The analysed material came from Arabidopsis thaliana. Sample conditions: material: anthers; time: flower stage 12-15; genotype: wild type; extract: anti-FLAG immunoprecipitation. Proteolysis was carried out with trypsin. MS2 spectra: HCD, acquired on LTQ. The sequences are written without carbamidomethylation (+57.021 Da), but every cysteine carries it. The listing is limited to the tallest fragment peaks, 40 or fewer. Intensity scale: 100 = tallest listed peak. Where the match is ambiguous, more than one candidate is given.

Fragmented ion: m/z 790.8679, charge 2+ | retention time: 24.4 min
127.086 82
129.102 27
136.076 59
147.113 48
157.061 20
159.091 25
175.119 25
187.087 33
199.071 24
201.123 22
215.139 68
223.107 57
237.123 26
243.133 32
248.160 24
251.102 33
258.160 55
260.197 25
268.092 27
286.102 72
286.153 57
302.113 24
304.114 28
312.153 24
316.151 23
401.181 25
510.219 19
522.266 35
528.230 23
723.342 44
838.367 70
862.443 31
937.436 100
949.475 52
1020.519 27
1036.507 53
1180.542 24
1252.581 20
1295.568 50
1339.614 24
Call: VWDCASGQCTGVLK, very high, 99%
PTMs: only the fixed ones
Formula: C66H105N19O22S2
Theoretical neutral mass: 1579.7123 Da
Error: +5.7 ppm
Bonds covered: 7 of 13
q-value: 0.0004
Observed mass: 1579.721 Da
Ion assignments: y(1)-H2O 129.102, y(1) 147.113, immonium W 159.091, a(2) 258.160, y(2) 260.197, b(2) 286.153, b(3) 401.181, y(8) 862.443, y(9) 949.475, y(10) 1020.519, y(11) 1180.542, y(12) 1295.568